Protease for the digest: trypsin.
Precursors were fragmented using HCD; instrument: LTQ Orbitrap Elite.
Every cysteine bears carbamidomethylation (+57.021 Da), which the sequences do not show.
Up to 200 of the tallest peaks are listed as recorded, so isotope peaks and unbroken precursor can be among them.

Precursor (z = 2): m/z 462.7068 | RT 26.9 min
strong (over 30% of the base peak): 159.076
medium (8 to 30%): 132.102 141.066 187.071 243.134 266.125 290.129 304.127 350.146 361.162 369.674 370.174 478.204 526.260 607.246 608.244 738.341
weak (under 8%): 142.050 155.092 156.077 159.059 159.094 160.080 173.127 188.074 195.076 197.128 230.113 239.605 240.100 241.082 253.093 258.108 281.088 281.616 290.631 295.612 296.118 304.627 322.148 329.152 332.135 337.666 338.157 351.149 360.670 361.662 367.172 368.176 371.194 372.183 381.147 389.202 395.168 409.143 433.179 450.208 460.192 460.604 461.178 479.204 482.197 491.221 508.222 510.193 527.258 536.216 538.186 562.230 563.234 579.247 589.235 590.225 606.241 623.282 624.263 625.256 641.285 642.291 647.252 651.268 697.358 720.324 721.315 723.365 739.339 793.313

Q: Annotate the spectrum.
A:
  132.102 y1 +L
  389.202 y3 +QE
  526.260 y4 +H
  641.285 y5 +D
  738.341 y6 +P
  369.674 y6++
  187.071 b2 +DA
  793.313 b7
  243.134 y2-H2O
  371.194 y3-H2O
  623.282 y5-H2O
  624.263 y5-NH3
  720.324 y6-H2O
  721.315 y6-NH3
  360.670 y6-H2O++
  361.162 y6-NH3++
  159.076 a2
  230.113 QE-CO internal
  240.100 QE-H2O internal
  253.093 DH internal
  258.108 QE internal
  266.125 HQ internal
  350.146 PDH internal
  395.168 HQE internal
  478.204 PDHQ internal
  510.193 DHQE internal
  607.246 PDHQE internal
  160.080 a2 13C
  188.074 b2 13C
  351.149 PDH internal 13C
  361.662 y6-NH3++ 13C
  370.174 y6++ 13C
  479.204 PDHQ internal 13C
  642.291 y5 13C
  739.339 y6 13C

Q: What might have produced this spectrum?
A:
- DAPDHQEL, 0.98

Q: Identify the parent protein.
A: Complement C3 (C3, P01024), residues 1285 to 1292.

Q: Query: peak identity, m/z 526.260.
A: The peak at m/z 526.260 is the ion y4, which here means the last 4 residues (HQEL), charge 1+.

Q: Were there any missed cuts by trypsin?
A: Missed cleavages: none.